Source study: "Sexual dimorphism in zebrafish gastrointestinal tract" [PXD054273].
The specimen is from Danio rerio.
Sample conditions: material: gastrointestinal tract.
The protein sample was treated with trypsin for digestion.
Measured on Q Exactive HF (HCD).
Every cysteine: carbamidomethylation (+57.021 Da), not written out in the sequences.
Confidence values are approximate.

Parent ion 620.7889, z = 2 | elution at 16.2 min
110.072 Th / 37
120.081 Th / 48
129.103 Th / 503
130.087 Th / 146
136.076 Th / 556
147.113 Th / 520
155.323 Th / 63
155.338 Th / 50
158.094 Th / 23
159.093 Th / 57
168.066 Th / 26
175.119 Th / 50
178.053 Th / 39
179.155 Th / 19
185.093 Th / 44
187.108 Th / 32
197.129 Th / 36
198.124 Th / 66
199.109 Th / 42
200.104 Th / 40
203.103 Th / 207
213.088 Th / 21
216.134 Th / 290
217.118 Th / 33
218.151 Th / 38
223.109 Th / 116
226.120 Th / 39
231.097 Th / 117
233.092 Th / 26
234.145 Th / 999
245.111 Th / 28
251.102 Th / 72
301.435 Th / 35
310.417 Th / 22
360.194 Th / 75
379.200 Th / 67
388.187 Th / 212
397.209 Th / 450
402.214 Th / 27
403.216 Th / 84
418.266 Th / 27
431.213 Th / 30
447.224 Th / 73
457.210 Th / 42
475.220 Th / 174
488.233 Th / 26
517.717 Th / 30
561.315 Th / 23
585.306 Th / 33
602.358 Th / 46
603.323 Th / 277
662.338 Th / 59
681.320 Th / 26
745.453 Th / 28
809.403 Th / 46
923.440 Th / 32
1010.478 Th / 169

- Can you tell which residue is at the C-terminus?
  Lysine (K).

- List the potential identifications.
  TESNFDETVAK
Confidence: 99%

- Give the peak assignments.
  - 147.113: y1
- 218.151: y2
- 418.266: y4
- 662.338: y6
- 809.403: y7
- 923.440: y8
- 1010.478: y9
- 231.097: b2
- 129.103: y1-18
- 130.087: y1-17
- 213.088: b2-18
- 203.103: a2
- 120.081: F immonium

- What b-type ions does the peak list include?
  b2.

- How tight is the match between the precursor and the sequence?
  The theoretical m/z is 620.7882, which gives an error of +1.1 ppm.

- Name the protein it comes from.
  Thioredoxin domain-containing protein 5 (txndc5, F1R184), residues 299 to 309.

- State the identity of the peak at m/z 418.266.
  The peak at m/z 418.266 is y4: the last 4 residues (TVAK), charge 1+.